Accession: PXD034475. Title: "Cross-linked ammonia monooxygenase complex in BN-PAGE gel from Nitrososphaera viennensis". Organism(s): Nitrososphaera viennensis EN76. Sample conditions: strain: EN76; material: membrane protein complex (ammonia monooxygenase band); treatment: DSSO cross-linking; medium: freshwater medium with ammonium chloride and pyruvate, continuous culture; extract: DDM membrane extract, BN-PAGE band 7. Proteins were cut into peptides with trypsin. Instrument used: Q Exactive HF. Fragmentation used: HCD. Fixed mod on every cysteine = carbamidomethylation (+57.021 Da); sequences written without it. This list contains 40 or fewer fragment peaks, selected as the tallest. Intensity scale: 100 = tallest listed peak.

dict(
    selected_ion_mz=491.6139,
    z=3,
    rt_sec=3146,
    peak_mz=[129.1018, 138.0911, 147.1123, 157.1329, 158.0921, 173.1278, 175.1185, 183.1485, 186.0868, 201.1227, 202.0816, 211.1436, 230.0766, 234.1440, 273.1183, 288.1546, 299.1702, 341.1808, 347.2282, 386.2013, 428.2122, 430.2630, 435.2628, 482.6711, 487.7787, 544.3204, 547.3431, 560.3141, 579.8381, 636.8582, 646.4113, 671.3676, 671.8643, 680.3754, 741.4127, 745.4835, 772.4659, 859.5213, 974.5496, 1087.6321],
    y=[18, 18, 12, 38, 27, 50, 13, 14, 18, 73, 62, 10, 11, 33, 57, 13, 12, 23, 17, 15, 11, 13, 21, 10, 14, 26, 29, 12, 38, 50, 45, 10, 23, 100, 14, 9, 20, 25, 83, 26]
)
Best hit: no peptide assigned
Precursor neutral mass: 1471.820 Da